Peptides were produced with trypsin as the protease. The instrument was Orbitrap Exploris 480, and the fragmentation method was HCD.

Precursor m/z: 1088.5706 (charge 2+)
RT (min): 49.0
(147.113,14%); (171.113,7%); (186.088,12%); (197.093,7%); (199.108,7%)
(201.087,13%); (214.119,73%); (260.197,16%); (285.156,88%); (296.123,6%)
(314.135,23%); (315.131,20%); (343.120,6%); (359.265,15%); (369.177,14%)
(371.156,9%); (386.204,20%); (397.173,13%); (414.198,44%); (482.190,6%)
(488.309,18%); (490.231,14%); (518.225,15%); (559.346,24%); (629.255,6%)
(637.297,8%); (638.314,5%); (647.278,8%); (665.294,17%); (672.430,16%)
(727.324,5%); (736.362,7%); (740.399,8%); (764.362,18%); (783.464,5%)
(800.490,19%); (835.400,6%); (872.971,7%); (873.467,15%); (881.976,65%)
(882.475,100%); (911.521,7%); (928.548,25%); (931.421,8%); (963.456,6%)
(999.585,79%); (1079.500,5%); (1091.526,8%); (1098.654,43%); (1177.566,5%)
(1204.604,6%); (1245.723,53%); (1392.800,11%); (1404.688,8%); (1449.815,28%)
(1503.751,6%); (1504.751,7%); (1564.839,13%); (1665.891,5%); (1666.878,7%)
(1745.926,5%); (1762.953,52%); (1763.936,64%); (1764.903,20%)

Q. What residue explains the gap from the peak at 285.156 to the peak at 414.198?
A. The distance between the peaks is 129.042, which fits the residue mass of glutamate (E), 129.043.

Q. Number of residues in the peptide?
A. The peptide has 20 residues.

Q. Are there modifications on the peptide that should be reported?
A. No modification to report.

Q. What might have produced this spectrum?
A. VNAEPTDGFFVAQQLAEVIK (prob. 0.99)

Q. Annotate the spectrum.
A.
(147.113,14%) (y1+); (171.113,7%) (VA internal); (186.088,12%) (NA internal); (197.093,7%) (b2-NH3+); (199.108,7%) (PT internal)
(201.087,13%) (AE internal); (214.119,73%) (b2+); (260.197,16%) (y2+); (285.156,88%) (b3+); (296.123,6%) (PTD-H2O internal)
(314.135,23%) (PTD internal); (315.131,20%) (NAE internal); (343.120,6%) (unassigned); (359.265,15%) (y3+); (369.177,14%) (unassigned)
(371.156,9%) (PTDG internal); (386.204,20%) (a4+); (397.173,13%) (b4-NH3+); (414.198,44%) (b4+); (482.190,6%) (unassigned)
(488.309,18%) (y4+); (490.231,14%) (unassigned); (518.225,15%) (PTDGF internal); (559.346,24%) (y5+); (629.255,6%) (unassigned)
(637.297,8%) (unassigned); (638.314,5%) (unassigned); (647.278,8%) (unassigned); (665.294,17%) (PTDGFF internal); (672.430,16%) (y6+)
(727.324,5%) (b7+); (736.362,7%) (unassigned); (740.399,8%) (unassigned); (764.362,18%) (unassigned); (783.464,5%) (y7-NH3+)
(800.490,19%) (y7+); (835.400,6%) (unassigned); (872.971,7%) (y16-H2O++); (873.467,15%) (y16-NH3++); (881.976,65%) (y16++)
(882.475,100%) (y16++ isotope); (911.521,7%) (y8-NH3+); (928.548,25%) (y8+); (931.421,8%) (b9+); (963.456,6%) (unassigned)
(999.585,79%) (y9+); (1079.500,5%) (unassigned); (1091.526,8%) (unassigned); (1098.654,43%) (y10+); (1177.566,5%) (unassigned)
(1204.604,6%) (unassigned); (1245.723,53%) (y11+); (1392.800,11%) (y12+); (1404.688,8%) (unassigned); (1449.815,28%) (y13+)
(1503.751,6%) (unassigned); (1504.751,7%) (unassigned); (1564.839,13%) (y14+); (1665.891,5%) (y15+); (1666.878,7%) (unassigned)
(1745.926,5%) (y16-NH3+); (1762.953,52%) (y16+); (1763.936,64%) (unassigned); (1764.903,20%) (unassigned)

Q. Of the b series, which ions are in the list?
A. b2, b3, b4, b7 and b9.